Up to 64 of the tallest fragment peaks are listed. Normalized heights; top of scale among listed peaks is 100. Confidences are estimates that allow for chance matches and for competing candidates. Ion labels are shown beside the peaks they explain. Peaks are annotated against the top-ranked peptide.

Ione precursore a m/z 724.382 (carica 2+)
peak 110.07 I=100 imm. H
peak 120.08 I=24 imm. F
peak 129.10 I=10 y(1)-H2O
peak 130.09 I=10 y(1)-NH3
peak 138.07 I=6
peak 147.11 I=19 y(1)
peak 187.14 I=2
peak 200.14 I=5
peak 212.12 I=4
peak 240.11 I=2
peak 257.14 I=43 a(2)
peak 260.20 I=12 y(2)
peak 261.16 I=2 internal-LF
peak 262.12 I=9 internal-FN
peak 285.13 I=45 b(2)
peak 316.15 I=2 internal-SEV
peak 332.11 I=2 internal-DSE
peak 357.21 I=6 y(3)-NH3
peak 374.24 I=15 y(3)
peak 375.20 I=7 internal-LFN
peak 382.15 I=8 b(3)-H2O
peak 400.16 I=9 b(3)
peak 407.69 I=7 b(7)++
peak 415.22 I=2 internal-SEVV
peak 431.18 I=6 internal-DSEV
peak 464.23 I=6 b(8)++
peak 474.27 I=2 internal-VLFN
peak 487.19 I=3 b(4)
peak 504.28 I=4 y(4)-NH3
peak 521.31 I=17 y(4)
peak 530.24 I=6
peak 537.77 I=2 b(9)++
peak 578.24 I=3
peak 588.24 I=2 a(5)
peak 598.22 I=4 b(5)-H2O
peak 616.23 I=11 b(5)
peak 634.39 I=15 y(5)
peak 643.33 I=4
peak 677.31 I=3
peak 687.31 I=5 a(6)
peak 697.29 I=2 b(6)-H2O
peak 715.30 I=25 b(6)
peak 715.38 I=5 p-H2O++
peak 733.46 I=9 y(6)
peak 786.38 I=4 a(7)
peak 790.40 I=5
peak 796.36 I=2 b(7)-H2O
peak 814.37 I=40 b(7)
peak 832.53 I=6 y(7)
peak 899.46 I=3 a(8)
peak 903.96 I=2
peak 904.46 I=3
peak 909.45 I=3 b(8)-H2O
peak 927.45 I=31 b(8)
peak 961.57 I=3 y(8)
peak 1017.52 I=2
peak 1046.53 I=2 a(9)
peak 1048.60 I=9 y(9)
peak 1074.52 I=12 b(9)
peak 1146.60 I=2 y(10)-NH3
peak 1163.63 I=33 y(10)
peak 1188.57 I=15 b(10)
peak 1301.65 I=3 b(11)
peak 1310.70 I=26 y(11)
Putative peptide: HFDSEVVLFNIK (99%)
Mods: none; Monoisotopic mass: 1446.7507 Da; Matched intensity: 93%; Bond coverage: 11 of 11; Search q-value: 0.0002

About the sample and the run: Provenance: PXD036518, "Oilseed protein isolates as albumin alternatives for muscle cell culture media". Conditions of this sample: organism: Glycine max; material: soybean protein isolate; extract: alkaline extraction, acid precipitation, soluble at pH 7.2, ultrafiltration 3 kDa. Proteins were subjected to digestion with trypsin. Instrument: Orbitrap Exploris 480; fragmentation: HCD.